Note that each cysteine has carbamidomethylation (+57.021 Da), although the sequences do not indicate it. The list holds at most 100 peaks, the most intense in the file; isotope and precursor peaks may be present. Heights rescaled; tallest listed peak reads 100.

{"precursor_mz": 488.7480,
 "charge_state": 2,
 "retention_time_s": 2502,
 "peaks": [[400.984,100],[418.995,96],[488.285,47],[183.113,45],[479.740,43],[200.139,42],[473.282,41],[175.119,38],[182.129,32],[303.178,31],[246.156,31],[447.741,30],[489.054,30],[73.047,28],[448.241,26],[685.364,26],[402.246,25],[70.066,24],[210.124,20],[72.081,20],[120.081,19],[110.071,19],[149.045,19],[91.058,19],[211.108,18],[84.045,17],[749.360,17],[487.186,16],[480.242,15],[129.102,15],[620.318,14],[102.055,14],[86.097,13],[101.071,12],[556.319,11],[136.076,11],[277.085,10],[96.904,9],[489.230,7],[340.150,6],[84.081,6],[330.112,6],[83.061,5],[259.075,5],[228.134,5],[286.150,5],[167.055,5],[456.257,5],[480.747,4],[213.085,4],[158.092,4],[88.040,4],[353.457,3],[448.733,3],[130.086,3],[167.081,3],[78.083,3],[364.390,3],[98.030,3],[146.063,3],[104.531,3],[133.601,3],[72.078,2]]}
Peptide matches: {"QVEM(ox)AVQR": "99%"}
Mods: oxidation on M4; Share of listed intensity explained: 38%; Cleavages seen: 6 of 7; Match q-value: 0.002; Residues whose order the peaks leave open: Q1-V2
Peak annotations: y1 (175.119), y2 (303.178), y3 (402.246), y4 (473.282), y5 (620.318), y6 (749.360), b2 (228.134), y1-NH3 (158.092), y2-NH3 (286.150), y4-NH3 (456.257), y5-CH4SO (556.319), y6-CH4SO (685.364), b2-H2O (210.124), b2-NH3 (211.108), b3-NH3 (340.150), a1 (101.071), a2 (200.139), precursor-H2O 2+ (479.740), Imm-V (72.081), Imm-E-H2O (84.045), Imm-E (102.055), precursor-H2O 2+ 13C (480.242), precursor-H2O 2+ 13C2 (480.747)

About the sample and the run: Sample organism: Phormidium sp. OSCR. Sample details: material: cell pellet; treatment: 13C-bicarbonate (2% 13C); setting: stirred photobioreactor, 16:8 h light:dark. Peptides were generated by digestion with trypsin. Acquisition details: instrument Q Exactive, fragmentation HCD.